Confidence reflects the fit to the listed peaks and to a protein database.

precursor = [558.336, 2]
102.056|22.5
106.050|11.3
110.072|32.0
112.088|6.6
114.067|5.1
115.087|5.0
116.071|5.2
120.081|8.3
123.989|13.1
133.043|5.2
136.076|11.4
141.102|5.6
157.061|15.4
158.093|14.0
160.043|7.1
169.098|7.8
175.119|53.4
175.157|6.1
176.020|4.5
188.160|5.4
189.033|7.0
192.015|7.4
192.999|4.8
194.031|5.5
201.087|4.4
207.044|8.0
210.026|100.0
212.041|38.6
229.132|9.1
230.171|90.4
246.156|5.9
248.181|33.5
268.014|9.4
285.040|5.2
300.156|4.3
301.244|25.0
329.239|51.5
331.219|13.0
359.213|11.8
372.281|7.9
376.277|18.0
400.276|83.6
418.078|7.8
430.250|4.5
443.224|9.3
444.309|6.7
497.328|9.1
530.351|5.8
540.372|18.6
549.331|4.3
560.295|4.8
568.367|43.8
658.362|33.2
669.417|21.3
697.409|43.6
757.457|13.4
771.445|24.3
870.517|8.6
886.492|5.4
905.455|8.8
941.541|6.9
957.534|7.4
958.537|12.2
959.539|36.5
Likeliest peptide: (tmt)-EAEVLVAR [uncertain]; (tmt)-EALDVLAR [outside chance]; (tmt)-VEEALVAR [outside chance]
More than one sequence is compatible with the scan.
Measured neutral mass: 1114.657 Da
Interpreted peaks for the first candidate:
102.056|22.5 <imm. E>
106.050|11.3 <?>
110.072|32.0 <?>
112.088|6.6 <imm. R-NH3>
114.067|5.1 <?>
115.087|5.0 <?>
116.071|5.2 <?>
120.081|8.3 <?>
123.989|13.1 <?>
133.043|5.2 <?>
136.076|11.4 <?>
141.102|5.6 <?>
157.061|15.4 <?>
158.093|14.0 <y1-NH3>
160.043|7.1 <?>
169.098|7.8 <?>
175.119|53.4 <y1>
175.157|6.1 <?>
176.020|4.5 <?>
188.160|5.4 <?>
189.033|7.0 <?>
192.015|7.4 <?>
192.999|4.8 <?>
194.031|5.5 <?>
201.087|4.4 <?>
207.044|8.0 <?>
210.026|100.0 <?>
212.041|38.6 <?>
229.132|9.1 <y2-NH3>
230.171|90.4 <cleaved tag>
246.156|5.9 <y2>
248.181|33.5 <?>
268.014|9.4 <?>
285.040|5.2 <?>
300.156|4.3 <?>
301.244|25.0 <?>
329.239|51.5 <?>
331.219|13.0 <a1>
359.213|11.8 <b1>
372.281|7.9 <?>
376.277|18.0 <?>
400.276|83.6 <?>
418.078|7.8 <?>
430.250|4.5 <b2>
443.224|9.3 <?>
444.309|6.7 <?>
497.328|9.1 <?>
530.351|5.8 <?>
540.372|18.6 <?>
549.331|4.3 <precursor-H2O(2+)>
560.295|4.8 <?>
568.367|43.8 <?>
658.362|33.2 <b4>
669.417|21.3 <?>
697.409|43.6 <?>
757.457|13.4 <y7>
771.445|24.3 <b5>
870.517|8.6 <b6>
886.492|5.4 <?>
905.455|8.8 <?>
941.541|6.9 <?>
957.534|7.4 <?>
958.537|12.2 <?>
959.539|36.5 <?>

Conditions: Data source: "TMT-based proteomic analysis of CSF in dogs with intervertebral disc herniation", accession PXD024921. Origin (species): Canis lupus familiaris. Sample conditions: material: cerebrospinal fluid; multiplexed groups: intervertebral disc herniation and healthy control, with pooled internal standard. Enzymatic digestion was performed using trypsin. Acquired on Q Exactive Plus.